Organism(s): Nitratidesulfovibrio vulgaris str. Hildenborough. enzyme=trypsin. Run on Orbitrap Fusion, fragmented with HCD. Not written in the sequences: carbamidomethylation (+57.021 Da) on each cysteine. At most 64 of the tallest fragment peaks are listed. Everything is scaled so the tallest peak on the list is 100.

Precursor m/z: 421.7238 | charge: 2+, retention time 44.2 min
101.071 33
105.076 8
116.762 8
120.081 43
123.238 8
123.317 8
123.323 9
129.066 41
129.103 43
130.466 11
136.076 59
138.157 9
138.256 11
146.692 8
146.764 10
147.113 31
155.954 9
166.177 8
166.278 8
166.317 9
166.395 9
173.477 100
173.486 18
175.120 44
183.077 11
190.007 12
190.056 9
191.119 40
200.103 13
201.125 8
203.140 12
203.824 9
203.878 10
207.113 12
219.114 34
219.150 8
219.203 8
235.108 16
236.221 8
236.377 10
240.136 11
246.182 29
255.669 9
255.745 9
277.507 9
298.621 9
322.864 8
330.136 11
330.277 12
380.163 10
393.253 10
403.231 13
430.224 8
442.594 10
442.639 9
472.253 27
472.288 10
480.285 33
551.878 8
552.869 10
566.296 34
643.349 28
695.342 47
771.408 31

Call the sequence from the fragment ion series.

The 2+ precursor at m/z 421.7238 corresponds to a neutral mass of 841.433 Da.

y series (read from the C-terminus; start 19.018, water plus a proton):
y1 147.113: +128.095 = K
y2 246.182: +99.069 = V
y3 393.253: +147.071 = F
y4 480.285: +87.032 = S
y5 643.349: +163.064 = Y
y? 771.408: +128.059 = possibly Q, or A + G
Whole peptide (MH+) minus the last y ion: 71.03 = A

b series, reading in from the N-terminus, initial value a proton (1.007):
b? 129.066: +128.059 = possibly Q, or A + G
b? 200.103: +71.037 = A

Given the precursor mass, the b ion at 129.066 and the y ion at 771.408 break bonds that are 57.03 apart: G

The peptide that matches is AGAYSFVK, with a calculated mass of 841.433 Da.

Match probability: 99%
Fragment ions: a2 101.071 | immonium F 120.081 | b2 129.066 | y1-H2O 129.103 | immonium Y 136.076 | y1 147.113 | b3 200.103 | y2 246.182 | y3 393.253 | y4 480.285 | y5 643.349 | y7 771.408